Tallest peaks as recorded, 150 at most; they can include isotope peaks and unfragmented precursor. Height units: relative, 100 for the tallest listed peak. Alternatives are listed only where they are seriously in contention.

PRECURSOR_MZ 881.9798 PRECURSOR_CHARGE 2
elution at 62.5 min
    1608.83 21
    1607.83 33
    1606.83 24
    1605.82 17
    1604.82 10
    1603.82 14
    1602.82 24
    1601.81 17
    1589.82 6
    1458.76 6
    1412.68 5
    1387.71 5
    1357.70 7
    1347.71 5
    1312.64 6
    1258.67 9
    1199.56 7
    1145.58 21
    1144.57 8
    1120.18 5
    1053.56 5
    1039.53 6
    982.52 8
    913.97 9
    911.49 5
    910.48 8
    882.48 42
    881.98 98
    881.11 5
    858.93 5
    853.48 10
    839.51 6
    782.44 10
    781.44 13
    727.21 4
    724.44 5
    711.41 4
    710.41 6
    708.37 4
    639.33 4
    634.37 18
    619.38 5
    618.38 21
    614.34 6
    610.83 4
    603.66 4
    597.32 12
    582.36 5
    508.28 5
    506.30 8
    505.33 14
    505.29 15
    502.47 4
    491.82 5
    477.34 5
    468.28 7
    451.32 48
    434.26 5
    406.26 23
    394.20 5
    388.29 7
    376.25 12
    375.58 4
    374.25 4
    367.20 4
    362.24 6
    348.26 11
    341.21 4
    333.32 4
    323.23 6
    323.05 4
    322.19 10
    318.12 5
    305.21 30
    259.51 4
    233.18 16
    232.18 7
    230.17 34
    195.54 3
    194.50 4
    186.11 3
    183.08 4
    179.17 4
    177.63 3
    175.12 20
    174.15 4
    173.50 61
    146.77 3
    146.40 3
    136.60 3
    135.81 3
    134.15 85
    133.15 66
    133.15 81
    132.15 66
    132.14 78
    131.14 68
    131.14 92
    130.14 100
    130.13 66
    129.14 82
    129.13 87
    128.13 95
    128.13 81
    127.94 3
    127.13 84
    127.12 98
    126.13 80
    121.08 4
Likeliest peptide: (tmtpro)-TVEFEEC(cam)IK(tmtpro)
Match probability: 0.99
Modified residues: a TMTpro tag on the N-terminus, carbamidomethylation on C7 and a TMTpro tag on K9
Monoisotopic mass: 1761.9468 Da
Precursor error: -1.0 ppm
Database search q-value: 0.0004
Protein: Arf-GAP with coiled-coil, ANK repeat and PH domain-containing protein (Acap3, A0A8I6A5L6)
Position in protein: 2-10
Organism: Rattus norvegicus
Observed mass: 1761.945 Da
Order not shown by the fragments: none
Assigned peaks:
reporter ion	126.13
reporter ion	127.12
reporter ion	127.13
reporter ion	128.13
reporter ion	128.13
reporter ion	129.13
reporter ion	129.14
reporter ion	130.13
reporter ion	130.14
reporter ion	131.14
reporter ion	131.14
reporter ion	132.14
reporter ion	132.15
reporter ion	133.15
reporter ion	133.15
reporter ion	134.15
tag ion	305.21
b(1)	406.26
y(1)	451.32
a(2)	477.34
b(2)	505.33
b(3)	634.37
y(3)	724.44
b(4)	781.44
b(4) iso1	782.44
y(4)	853.48
prec^2	881.98
prec^2 iso1	882.48
b(5)	910.48
b(5) iso1	911.49
y(5)	982.52
b(6)	1039.53
b(7)	1199.56
b(8)	1312.64
y(8)	1357.70

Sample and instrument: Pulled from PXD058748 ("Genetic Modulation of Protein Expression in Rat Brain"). Derived from Rattus norvegicus. Proteolytic enzyme: trypsin. The measurements used Orbitrap Fusion as the mass spectrometer and HCD for fragmentation.